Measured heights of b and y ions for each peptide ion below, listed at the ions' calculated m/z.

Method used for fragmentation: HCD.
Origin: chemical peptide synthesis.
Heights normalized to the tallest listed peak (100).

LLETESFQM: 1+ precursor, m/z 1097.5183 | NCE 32
1. 227.175 ... 100 = b2+
2. 356.218 ... 54 = b3+
3. 278.117 ... 52 = y2+
4. 457.266 ... 38 = b4+
5. 673.340 ... 33 = b6+
6. 586.308 ... 18 = b5+
7. 425.185 ... 10 = y3+
8. 512.217 ... 10 = y4+

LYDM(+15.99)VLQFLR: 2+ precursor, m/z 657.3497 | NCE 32
1. 676.414 ... 100 = y5+
2. 1037.545 ... 64 = y8+
3. 563.330 ... 59 = y4+
4. 775.482 ... 50 = y6+
5. 435.271 ... 36 = y3+
6. 392.182 ... 31 = b3+
7. 175.119 ... 27 = y1+
8. 277.155 ... 21 = b2+
9. 922.518 ... 20 = y7+
10. 288.203 ... 16 = y2+
11. 539.217 ... 14 = b4+
12. 1200.608 ... 9 = y9+
13. 638.285 ... 8 = b5+
14. 600.808 ... 5 = y9++
15. 461.763 ... 4 = y7++
16. 519.276 ... 3 = y8++
17. 751.370 ... 2 = b6+

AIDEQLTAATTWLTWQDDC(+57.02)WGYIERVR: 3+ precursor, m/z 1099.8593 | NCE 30
1. 1314.619 ... 100 = y21++
2. 300.155 ... 60 = b3+
3. 1228.576 ... 53 = y19++
4. 1264.095 ... 51 = y20++
5. 557.257 ... 44 = b5+
6. 185.128 ... 42 = b2+
7. 1238.610 ... 40 = y9+
8. 1092.010 ... 39 = y16++
9. 1193.058 ... 36 = y18++
10. 1371.161 ... 35 = y22++
11. 175.119 ... 31 = y1+
12. 429.198 ... 26 = b4+
13. 1353.637 ... 26 = y10+
14. 670.341 ... 25 = b6+
15. 942.428 ... 21 = y14++
16. 430.288 ... 10 = y3+
17. 619.809 ... 10 = y9++
18. 1435.190 ... 10 = y23++
19. 998.970 ... 8 = y15++
20. 1557.225 ... 8 = y25++
21. 677.322 ... 7 = y10++
22. 913.463 ... 7 = b9+
23. 1142.534 ... 7 = y17++

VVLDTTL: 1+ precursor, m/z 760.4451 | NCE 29
1. 199.144 ... 100 = b2+
2. 427.255 ... 60 = b4+
3. 528.303 ... 57 = b5+
4. 312.228 ... 40 = b3+
5. 334.197 ... 38 = y3+
6. 562.308 ... 28 = y5+
7. 233.150 ... 26 = y2+
8. 449.224 ... 26 = y4+

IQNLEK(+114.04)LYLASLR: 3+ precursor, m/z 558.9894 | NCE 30
1. 559.356 ... 100 = y5+
2. 446.272 ... 89 = y4+
3. 722.420 ... 75 = y6+
4. 242.150 ... 35 = b2+
5. 375.235 ... 26 = y3+
6. 835.504 ... 24 = y7+
7. 356.193 ... 16 = b3+
8. 598.320 ... 10 = b5+
9. 469.277 ... 9 = b4+
10. 660.388 ... 9 = y10++
11. 175.119 ... 8 = y1+
12. 717.409 ... 8 = y11++
13. 539.324 ... 7 = y8++
14. 840.457 ... 7 = b6+
15. 953.541 ... 7 = b7+
16. 1077.641 ... 5 = y8+
17. 1206.684 ... 5 = y9+
18. 420.732 ... 4 = b6++
19. 280.182 ... 3 = y5++
20. 288.203 ... 3 = y2+
21. 361.713 ... 3 = y6++
22. 603.846 ... 3 = y9++
23. 615.348 ... 3 = b9++
24. 781.438 ... 3 = y12++
25. 1116.605 ... 3 = b8+
26. 477.274 ... 2 = b7++
27. 558.806 ... 2 = b8++

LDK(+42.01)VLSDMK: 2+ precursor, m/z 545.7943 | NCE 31
1. 593.296 ... 100 = y5+
2. 399.224 ... 81 = b3+
3. 692.365 ... 78 = y6+
4. 278.153 ... 68 = y2+
5. 977.497 ... 57 = y8+
6. 480.212 ... 51 = y4+
7. 862.470 ... 44 = y7+
8. 498.292 ... 21 = b4+
9. 147.113 ... 19 = y1+
10. 229.118 ... 19 = b2+
11. 431.739 ... 17 = y7++
12. 393.180 ... 13 = y3+
13. 489.252 ... 7 = y8++
14. 611.376 ... 4 = b5+
15. 813.435 ... 2 = b7+

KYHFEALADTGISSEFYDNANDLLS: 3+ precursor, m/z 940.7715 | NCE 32
1. 219.134 ... 100 = y2+
2. 617.299 ... 87 = b11++
3. 673.841 ... 48 = b12++
4. 889.457 ... 44 = b7+
5. 1233.590 ... 41 = b11+
6. 1075.521 ... 35 = b9+
7. 538.264 ... 33 = b9++
8. 1245.048 ... 33 = b22++
9. 776.373 ... 32 = b6+
10. 825.394 ... 32 = b15++
11. 717.357 ... 31 = b13++
12. 898.928 ... 31 = b16++
13. 588.788 ... 28 = b10++
14. 960.494 ... 28 = b8+
15. 445.232 ... 24 = b7++
16. 429.224 ... 22 = b3+
17. 1346.674 ... 21 = b12+
18. 705.336 ... 20 = b5+
19. 576.293 ... 19 = b4+
20. 1037.973 ... 19 = b18++
21. 1130.513 ... 17 = b20++
22. 480.751 ... 16 = b8++
23. 980.460 ... 16 = b17++
24. 106.050 ... 14 = y1+
25. 1176.568 ... 13 = b10+
26. 292.166 ... 12 = b2+
27. 1094.995 ... 12 = b19++
28. 388.690 ... 10 = b6++
29. 1301.590 ... 10 = b23++
30. 760.873 ... 8 = b14++
31. 1187.535 ... 8 = b21++
32. 110.071 ... 7 = Imm-H
33. 1433.706 ... 6 = b13+

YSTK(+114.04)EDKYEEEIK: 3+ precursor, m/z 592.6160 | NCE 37
1. 147.113 ... 100 = y1+
2. 260.197 ... 98 = y2+
3. 810.388 ... 57 = y6+
4. 647.325 ... 43 = y5+
5. 1182.552 ... 37 = y9+
6. 1053.510 ... 28 = y8+
7. 712.849 ... 23 = y10++
8. 251.103 ... 22 = b2+
9. 518.282 ... 22 = y4+
10. 806.889 ... 20 = y12++
11. 763.373 ... 18 = y11++
12. 938.483 ... 18 = y7+
13. 389.239 ... 16 = y3+
14. 527.259 ... 10 = y8++

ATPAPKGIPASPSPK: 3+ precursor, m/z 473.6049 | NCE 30
1. 683.372 ... 100 = y7+
2. 342.190 ... 77 = y7++
3. 539.816 ... 74 = y11++
4. 623.861 ... 59 = y13++
5. 173.092 ... 33 = b2+
6. 515.282 ... 25 = y5+
7. 853.478 ... 25 = y9+
8. 244.166 ... 22 = y2+
9. 586.320 ... 21 = y6+
10. 428.250 ... 19 = y4+
11. 575.335 ... 16 = y12++
12. 491.290 ... 11 = y10++
13. 147.113 ... 8 = y1+
14. 331.198 ... 8 = y3+
15. 736.435 ... 6 = b8+
16. 981.573 ... 5 = y10+
17. 796.456 ... 4 = y8+
18. 341.182 ... 3 = b4+
19. 623.351 ... 3 = b7+
20. 214.629 ... 1 = y4++

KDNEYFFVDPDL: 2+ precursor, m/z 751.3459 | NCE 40
1. 344.182 ... 100 = y3+
2. 247.129 ... 21 = y2+
3. 459.209 ... 21 = y4+
4. 797.346 ... 18 = b6+
5. 244.129 ... 15 = b2+
6. 650.278 ... 15 = b5+
7. 487.215 ... 14 = b4+
8. 944.415 ... 11 = b7+
9. 132.102 ... 9 = y1+
10. 358.172 ... 8 = b3+
11. 1043.483 ... 3 = b8+
12. 1158.510 ... 3 = b9+
13. 1015.477 ... 2 = y8+

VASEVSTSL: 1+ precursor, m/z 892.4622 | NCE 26
1. 387.187 ... 100 = b4+
2. 486.256 ... 84 = b5+
3. 573.288 ... 26 = b6+
4. 506.282 ... 21 = y5+
5. 674.336 ... 21 = b7+
6. 761.368 ... 15 = b8+
7. 407.214 ... 11 = y4+
8. 722.357 ... 9 = y7+
9. 258.145 ... 8 = b3+
10. 219.134 ... 7 = y2+
11. 320.182 ... 6 = y3+
12. 635.325 ... 6 = y6+
13. 171.113 ... 3 = b2+
14. 793.394 ... 2 = y8+

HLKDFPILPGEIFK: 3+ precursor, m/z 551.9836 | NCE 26
1. 690.382 ... 100 = y6+
2. 426.242 ... 48 = b7++
3. 345.695 ... 32 = y6++
4. 482.784 ... 30 = b8++
5. 803.466 ... 25 = y7+
6. 369.700 ... 16 = b6++
7. 964.561 ... 11 = b8+
8. 641.341 ... 10 = b5+
9. 851.477 ... 10 = b7+
10. 754.419 ... 8 = b13++
11. 402.237 ... 6 = y7++
12. 507.305 ... 5 = y9++
13. 593.329 ... 5 = y5+
14. 916.550 ... 5 = y8+
15. 251.150 ... 3 = b2+
16. 147.113 ... 2 = y1+
17. 294.181 ... 2 = y2+
18. 321.174 ... 2 = b5++
19. 407.265 ... 2 = y3+
20. 494.272 ... 2 = b4+
21. 624.343 ... 2 = b11++
22. 1013.603 ... 2 = y9+
23. 536.308 ... 1 = y4+
24. 680.885 ... 1 = b12++
25. 758.942 ... 1 = y13++